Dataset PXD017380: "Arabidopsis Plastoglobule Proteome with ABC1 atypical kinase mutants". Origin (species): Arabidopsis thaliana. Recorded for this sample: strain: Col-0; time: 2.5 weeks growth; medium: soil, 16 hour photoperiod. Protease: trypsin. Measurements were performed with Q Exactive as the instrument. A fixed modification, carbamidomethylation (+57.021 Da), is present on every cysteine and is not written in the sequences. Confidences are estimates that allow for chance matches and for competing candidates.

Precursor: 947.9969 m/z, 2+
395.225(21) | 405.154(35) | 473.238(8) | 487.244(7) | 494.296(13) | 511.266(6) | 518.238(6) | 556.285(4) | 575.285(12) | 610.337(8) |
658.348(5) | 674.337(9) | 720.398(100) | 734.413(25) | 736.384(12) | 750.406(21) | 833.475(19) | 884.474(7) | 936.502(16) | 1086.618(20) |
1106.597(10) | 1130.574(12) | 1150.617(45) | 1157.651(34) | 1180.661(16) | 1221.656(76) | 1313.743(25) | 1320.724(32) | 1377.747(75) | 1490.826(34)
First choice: WAM[Oxidation]LGVAGM[Oxidation]LLPEVFTK - very high, 99%
Monoisotopic mass: 1893.9733 Da
Precursor error: +3.2 ppm
Matched intensity: 79%
Protein: Chlorophyll a-b binding protein 4, chloroplastic (LHCA4, P27521)
Protein's organism: Arabidopsis thaliana
Matched peaks:
395.225,y3+
405.154,b3+
473.238,int(PEVF)
494.296,y4+
511.266,b5-CH4SO+
518.238,b4+
610.337,b6-CH4SO+
674.337,b6+
720.398,y6+
833.475,y7+
1086.618,y10-CH4SO+
1150.617,y10+
1157.651,y11-CH4SO+
1221.656,y11+
1313.743,y13-CH4SO+
1320.724,y12+
1377.747,y13+
1490.826,y14+